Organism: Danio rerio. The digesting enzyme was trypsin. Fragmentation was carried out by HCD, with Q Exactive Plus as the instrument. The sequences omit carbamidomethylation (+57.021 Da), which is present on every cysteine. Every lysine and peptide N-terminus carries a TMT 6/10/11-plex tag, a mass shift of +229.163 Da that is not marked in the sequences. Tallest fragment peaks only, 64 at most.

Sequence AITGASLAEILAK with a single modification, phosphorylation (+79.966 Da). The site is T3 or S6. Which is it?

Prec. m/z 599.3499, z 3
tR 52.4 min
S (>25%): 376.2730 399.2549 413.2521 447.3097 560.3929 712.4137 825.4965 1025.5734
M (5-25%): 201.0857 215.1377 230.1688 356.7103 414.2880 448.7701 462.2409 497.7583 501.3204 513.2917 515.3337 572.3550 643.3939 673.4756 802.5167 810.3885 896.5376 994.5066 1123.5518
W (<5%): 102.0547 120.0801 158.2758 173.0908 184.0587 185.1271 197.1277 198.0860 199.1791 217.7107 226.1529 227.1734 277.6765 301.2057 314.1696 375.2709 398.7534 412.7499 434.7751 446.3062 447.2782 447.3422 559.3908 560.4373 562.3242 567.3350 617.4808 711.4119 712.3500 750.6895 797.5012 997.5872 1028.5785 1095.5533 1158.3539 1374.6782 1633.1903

Answer: S6 (AITGAS[Phospho]LAEILAK). With the modification on S6 there is a fit to b3 at 515.3337, b4 at 572.3550 and b5 at 643.3939; with it on T3 there is not.

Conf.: secure
Marked peaks:
  376.27 y1
  447.31 y2
  560.39 y3
  673.48 y4
  802.52 y5
  301.21 b1
  414.29 b2
  515.33 b3
  572.36 b4
  643.39 b5
  810.39 b6
  994.51 b8
  1123.55 b9
  712.41 b6-98
  825.50 b7-98
  896.54 b8-98
  1025.57 b9-98
  1095.55 a9
  173.09 internal AE-28
  185.13 internal LA
  197.13 internal IT-18
  199.18 internal IL-28
  201.09 internal AE
  215.14 internal IT
  227.17 internal IL
  314.17 internal LAE
  102.05 imm. E
  230.17 intact tag